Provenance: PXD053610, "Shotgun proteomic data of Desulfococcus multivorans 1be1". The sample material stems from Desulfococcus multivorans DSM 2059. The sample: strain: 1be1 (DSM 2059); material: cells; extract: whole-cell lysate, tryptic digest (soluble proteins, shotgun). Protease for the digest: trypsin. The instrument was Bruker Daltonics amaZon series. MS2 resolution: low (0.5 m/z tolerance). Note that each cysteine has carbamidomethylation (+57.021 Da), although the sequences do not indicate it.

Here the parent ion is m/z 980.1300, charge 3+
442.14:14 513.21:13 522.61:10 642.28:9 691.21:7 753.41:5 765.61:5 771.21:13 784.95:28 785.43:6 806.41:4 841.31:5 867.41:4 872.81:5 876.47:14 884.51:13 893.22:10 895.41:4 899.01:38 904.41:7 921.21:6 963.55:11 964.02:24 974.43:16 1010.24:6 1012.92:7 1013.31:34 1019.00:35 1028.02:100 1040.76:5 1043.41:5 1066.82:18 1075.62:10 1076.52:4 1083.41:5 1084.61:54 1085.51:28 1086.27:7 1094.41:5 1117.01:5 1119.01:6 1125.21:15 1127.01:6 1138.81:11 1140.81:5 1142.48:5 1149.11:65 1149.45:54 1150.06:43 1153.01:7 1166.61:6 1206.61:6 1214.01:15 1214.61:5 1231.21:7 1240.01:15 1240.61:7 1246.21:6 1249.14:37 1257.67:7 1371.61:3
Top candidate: (pyro)-QMAQAEEIEEDLPEVTVASADLKPGER
How sure: probable
PTMs: cyclisation to pyroglutamate on the N-terminus | Calculated mass: 2937.3913 Da | Share of listed intensity explained: 54% | Backbone bonds with an ion: 8 of 26 | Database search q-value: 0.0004 | Observed mass: 2937.368 Da
Ion assignments:
ion	m/z
y10	1043.41
y10++	522.61
y15++	784.95
y18++	963.55
y19++	1028.02
y20++	1084.61
y21++	1149.11
y22++	1214.01
y23++	1249.14
b4	442.14
b5	513.21
b6	642.28
b7	771.21
b8	884.51
b9	1013.31
y20-H2O++	1075.62
y23-H2O++	1240.01
y17++ or b16++	899.01
precursor-H2O+++	974.43